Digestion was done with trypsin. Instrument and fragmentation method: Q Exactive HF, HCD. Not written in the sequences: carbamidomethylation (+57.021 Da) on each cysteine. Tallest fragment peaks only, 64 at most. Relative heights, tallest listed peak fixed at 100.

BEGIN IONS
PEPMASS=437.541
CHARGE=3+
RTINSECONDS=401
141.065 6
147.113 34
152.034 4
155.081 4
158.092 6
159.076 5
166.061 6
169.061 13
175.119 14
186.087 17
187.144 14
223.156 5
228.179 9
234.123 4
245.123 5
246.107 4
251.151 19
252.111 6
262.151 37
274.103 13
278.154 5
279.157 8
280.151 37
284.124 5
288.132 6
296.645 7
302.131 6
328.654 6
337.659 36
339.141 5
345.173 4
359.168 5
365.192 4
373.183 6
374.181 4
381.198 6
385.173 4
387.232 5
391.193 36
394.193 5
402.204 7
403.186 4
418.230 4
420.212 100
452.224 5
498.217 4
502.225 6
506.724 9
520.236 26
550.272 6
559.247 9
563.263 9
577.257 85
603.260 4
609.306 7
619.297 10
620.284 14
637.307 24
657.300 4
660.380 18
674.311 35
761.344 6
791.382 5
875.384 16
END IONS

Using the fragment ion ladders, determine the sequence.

Precursor m/z 437.541 at 3+ works out to 1309.601 Da neutral mass.

y series, C-terminal residue first, counted from water plus a proton (19.018):
y1 175.119: +156.101 = R
y2 262.151: +87.032 = S
y3 391.193: +129.042 = E
y4 520.236: +129.043 = E
y5 577.257: +57.021 = G
y6 674.311: +97.054 = P
y7 761.344: +87.033 = S
y8 875.384: +114.040 = N
The gap from the last y ion to the whole peptide (MH+) is 435.22, which corresponds to an open gap

Reading from the N-terminal end, the b series starts at a proton (1.007):
b2 186.087: +185.080 = perhaps A + N, or G + Q (order unknown)
b? 550.272: +364.185 = an open gap
b? 637.307: +87.035 = S
b? 791.382: +154.075 = perhaps G + P (order unknown)

Across the two ladders, b 186.087 to the complement of y 875.384: 250.14 = perhaps H + L/I (order unknown)

Sequence with mass gaps: {185.080}{250.14}NSPGEESR.

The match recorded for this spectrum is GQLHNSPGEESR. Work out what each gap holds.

185.080: GQ, 185.080 by calculation
250.14: LH, 250.143 by calculation
Peptide mass: 1309.601 Da (calculated).

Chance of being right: 99%
Identified fragments: y5 (577.257), y2 (262.151), y6^2+ (337.659), y3 (391.193), y6 (674.311), y4 (520.236), b6 (637.307), internal LH (251.151), b2 (186.087), y8 (875.384), b6-NH3 (620.284), y1 (175.119), b2-NH3 (169.061), b6-H2O (619.297), y9^2+ (506.724), y5-H2O (559.247), y10^2+ (563.263), a6 (609.306), y4-H2O (502.225), y4-NH3^2+ (252.111), y7 (761.344), b5 (550.272), a2 (158.092), y6-H2O^2+ (328.654), y3-H2O (373.183), y2-NH3 (245.123), internal LHNS (452.224), internal PGE (284.124), internal LH-CO (223.156), b7-NH3^2+ (359.168), internal HNS (339.141), b8 (791.382), internal LHN (365.192), internal PG (155.081), y9-NH3^2+ (498.217)